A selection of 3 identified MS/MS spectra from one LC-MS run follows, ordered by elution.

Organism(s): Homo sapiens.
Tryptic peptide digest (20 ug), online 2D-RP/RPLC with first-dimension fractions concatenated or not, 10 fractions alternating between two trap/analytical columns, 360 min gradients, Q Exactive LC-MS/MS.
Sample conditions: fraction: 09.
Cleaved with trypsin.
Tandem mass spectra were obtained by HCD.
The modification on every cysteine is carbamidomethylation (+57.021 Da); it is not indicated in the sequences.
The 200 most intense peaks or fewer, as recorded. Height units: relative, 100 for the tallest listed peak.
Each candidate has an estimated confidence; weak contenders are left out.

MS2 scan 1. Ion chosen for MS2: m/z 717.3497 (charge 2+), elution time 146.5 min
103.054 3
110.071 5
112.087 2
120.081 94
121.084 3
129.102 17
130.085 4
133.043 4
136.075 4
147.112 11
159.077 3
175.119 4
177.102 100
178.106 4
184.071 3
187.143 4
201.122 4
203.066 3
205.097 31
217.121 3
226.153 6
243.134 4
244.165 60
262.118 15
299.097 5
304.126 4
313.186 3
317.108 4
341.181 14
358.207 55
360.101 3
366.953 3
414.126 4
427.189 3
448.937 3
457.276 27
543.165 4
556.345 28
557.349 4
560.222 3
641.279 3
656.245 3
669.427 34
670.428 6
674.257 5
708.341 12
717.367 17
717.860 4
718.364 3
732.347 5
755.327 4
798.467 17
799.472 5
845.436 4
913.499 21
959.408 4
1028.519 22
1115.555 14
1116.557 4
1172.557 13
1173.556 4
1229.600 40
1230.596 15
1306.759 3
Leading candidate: GFGGSDDELVVNPK, almost certain
Chemical formula: C62H96N16O23
Error: +1.0 ppm
Protein's organism: Homo sapiens
Residues whose order the peaks leave open: G1-F2
Marked peaks: 120.08: F immonium, 121.08: F immonium isotope, 129.10: y1-H2O, 130.09: y1-NH3, 147.11: y1, 177.10: a2, 178.11: a2 isotope, 203.07: int SD, 205.10: b2, 226.15: y2-H2O, 243.13: int EL, 244.17: y2, 262.12: b3, 313.19: int VVN, 317.11: int GGSD, 341.18: y3-NH3, 358.21: y3, 360.10: int DDE, 457.28: y4, 556.35: y5, 557.35: y5 isotope, 669.43: y6, 670.43: y6 isotope, 708.34: p-H2O^2+, 798.47: y7, 799.47: y7 isotope, 913.50: y8, 959.41: b10-H2O, 1028.52: y9, 1115.56: y10, 1116.56: y10 isotope, 1229.60: y12, 1230.60: y12 isotope

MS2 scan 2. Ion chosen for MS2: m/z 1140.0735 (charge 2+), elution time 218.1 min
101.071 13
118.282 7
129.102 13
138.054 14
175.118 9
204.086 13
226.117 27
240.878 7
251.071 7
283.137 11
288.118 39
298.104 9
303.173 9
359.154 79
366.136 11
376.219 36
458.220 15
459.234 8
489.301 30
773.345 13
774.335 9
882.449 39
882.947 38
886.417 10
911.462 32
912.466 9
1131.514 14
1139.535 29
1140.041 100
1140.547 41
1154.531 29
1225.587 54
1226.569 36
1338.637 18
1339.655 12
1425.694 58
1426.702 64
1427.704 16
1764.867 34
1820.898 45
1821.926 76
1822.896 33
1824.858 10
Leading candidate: ATDAVGPQLSLANCYEVLSAAK isolated at M+1, highly likely
Chemical formula: C98H160N26O34S
Protein's organism: Homo sapiens
Residues whose order the peaks leave open: A1-D3, P7-L9, S10-L11, N13-V17, S19-K22
Marked peaks: 101.07: Q immonium, 129.10: y1-H2O, 226.12: int PQ, 283.14: int GPQ, 288.12: b3, 359.15: b4, 376.22: y4, 458.22: b5, 489.30: y5, 882.45: y16^2+, 882.95: y16^2+ isotope, 1154.53: y10, 1225.59: y11, 1425.69: y13, 1426.70: y13 isotope, 1427.70: y13 2nd isotope, 1820.90: y17

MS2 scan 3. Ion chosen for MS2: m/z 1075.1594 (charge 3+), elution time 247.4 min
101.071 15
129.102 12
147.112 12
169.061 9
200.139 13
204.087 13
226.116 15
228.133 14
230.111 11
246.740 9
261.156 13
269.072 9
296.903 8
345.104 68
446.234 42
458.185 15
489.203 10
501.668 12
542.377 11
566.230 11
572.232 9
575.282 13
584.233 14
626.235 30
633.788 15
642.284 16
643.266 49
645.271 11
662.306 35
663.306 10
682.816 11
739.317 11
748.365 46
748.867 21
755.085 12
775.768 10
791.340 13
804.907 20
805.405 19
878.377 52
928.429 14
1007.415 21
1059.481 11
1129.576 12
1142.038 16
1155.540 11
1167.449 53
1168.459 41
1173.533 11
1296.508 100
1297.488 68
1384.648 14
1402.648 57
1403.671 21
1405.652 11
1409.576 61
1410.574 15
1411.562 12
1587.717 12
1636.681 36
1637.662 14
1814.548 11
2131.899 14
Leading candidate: DDNINALTNCITQLNLLECESESEGQNK isolated at M+1, highly likely
Chemical formula: C129H212N38O54S2
Protein's organism: Homo sapiens
Residues whose order the peaks leave open: D1-N3, L7-L14, N15-L16, G25-Q26
Marked peaks: 101.07: Q immonium, 129.10: y1-H2O, 147.11: y1, 200.14: int NI-CO, 228.13: int NI, 230.11: int TQ, 261.16: y2, 345.10: b3, 446.23: y4, 458.19: b4, 572.23: b5, 575.28: y5, 584.23: y10^2+, 626.24: b6-NH3, 643.27: b6, 645.27: y6-NH3, 662.31: y6, 663.31: y6 isotope, 739.32: b7-NH3, 791.34: y7, 878.38: y8, 1007.42: y9, 1167.45: y10, 1168.46: y10 isotope, 1296.51: y11, 1409.58: y12, 1410.57: y12 isotope, 1636.68: y14